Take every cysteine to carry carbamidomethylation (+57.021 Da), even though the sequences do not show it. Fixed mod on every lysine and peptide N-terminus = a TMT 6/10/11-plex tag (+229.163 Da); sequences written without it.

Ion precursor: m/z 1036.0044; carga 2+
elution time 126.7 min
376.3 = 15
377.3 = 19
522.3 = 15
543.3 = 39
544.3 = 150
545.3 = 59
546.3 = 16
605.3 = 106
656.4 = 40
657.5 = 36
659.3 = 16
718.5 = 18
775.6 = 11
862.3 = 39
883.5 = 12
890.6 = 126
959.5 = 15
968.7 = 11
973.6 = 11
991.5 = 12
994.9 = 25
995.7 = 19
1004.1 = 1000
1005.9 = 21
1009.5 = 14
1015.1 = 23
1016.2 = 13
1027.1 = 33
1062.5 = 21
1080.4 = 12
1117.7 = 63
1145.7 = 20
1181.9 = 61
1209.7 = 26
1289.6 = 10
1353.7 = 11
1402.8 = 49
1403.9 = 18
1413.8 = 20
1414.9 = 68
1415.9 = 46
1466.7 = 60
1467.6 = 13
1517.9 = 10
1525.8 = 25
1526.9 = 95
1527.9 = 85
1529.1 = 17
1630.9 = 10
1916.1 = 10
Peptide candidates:
- FLDLGDTAM(+15.99)PNEFAER: 99%
PTMs: oxidation on M9
Formula: C88[13C]4H140N21[15N]O30S
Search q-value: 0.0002
Protein's organism: Paratrimastix pyriformis
Marked peaks:
  522.3 y4
  862.3 y7 +PNE
  1466.7 y13
  605.3 b3 +FLD
  890.6 b6 +LGD
  1209.7 b9 +TAM(+15.99)
  1402.8 b11-H2O
  1027.1 p-H2O²⁺
  1403.9 b11-H2O M+1
  1467.6 y13 M+1

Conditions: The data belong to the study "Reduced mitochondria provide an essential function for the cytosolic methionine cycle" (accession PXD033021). The sample was taken from Paratrimastix pyriformis. The protein sample was treated with trypsin for digestion. Which instrument and fragmentation? Orbitrap Fusion and CID. Expect fragment mass errors of up to 0.5 m/z.